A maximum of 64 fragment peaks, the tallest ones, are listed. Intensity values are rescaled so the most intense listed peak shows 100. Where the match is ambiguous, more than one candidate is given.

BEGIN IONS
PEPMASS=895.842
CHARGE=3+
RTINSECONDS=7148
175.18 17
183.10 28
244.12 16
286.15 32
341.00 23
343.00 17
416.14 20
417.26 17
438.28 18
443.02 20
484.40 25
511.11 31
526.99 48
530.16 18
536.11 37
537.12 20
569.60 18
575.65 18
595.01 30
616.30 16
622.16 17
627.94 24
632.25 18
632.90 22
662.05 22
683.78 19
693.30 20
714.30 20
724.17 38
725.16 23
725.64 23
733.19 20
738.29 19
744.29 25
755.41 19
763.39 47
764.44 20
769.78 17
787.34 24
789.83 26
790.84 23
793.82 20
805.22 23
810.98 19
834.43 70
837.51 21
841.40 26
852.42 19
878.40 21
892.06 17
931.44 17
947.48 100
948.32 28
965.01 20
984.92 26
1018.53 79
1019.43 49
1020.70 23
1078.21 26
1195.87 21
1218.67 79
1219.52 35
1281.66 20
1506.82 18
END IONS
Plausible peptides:
- (cam)-NPNKNVIFSPLSVSIALAFLSLGAR [65%]
- NPNK(cam)NVIFSPLSVSIALAFLSLGAR [5%]
- something unlisted [30%]
Same sequence; the site is what is uncertain.
Observed mass: 2684.504 Da
Fragment ions, taking the likeliest candidate:
y1 175.18
y4 416.14
y6 616.30
y7 763.39
y8 834.43
y9 947.48
y10 1018.53
y12 1218.67
b4 511.11
b6 724.17
b7 837.51
b9++ 536.11
b11 1281.66
b6 iso1 725.16
y7 iso1 764.44
y9 iso1 948.32
y10 iso1 1019.43
y12 iso1 1219.52

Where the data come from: Proteins were proteolysed with trypsin. Method used for fragmentation: HCD. The fragment scans are low resolution (about ±0.5 m/z).